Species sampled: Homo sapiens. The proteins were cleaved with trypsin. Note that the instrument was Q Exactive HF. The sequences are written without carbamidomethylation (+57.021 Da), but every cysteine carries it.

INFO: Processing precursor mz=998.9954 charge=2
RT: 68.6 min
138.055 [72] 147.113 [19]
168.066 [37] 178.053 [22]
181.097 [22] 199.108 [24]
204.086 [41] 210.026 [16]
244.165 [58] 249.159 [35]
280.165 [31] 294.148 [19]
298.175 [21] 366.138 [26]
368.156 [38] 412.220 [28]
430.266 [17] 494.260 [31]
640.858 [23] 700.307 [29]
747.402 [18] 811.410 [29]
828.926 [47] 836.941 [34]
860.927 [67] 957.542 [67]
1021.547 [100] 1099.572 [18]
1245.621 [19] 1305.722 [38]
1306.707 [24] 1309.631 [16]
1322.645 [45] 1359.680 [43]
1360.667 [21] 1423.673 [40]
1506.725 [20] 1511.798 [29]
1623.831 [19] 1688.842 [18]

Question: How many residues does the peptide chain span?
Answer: The peptide is 17 residues long.

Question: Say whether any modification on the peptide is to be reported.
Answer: Yes, as follows: oxidation on M12 and oxidation on M16.

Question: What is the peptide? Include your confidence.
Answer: {"IYPTVNCQPLGM[+15.9949]ISLM[+15.9949]K": 0.99}

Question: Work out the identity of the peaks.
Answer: 147.113 is y1 | 249.159 is a2 | 280.165 is int(PTV-H2O) | 294.148 is y2 | 298.175 is int(PTV) | 412.220 is int(PTVN) | 430.266 is y4-CH4SO | 494.260 is y4 | 700.307 is int(PTVNCQ) | 811.410 is y7 | 828.926 is y15-CH4SO^2 | 860.927 is y15^2 | 957.542 is y9-CH4SO | 1021.547 is y9 | 1309.631 is y11 | 1359.680 is y12-CH4SO | 1423.673 is y12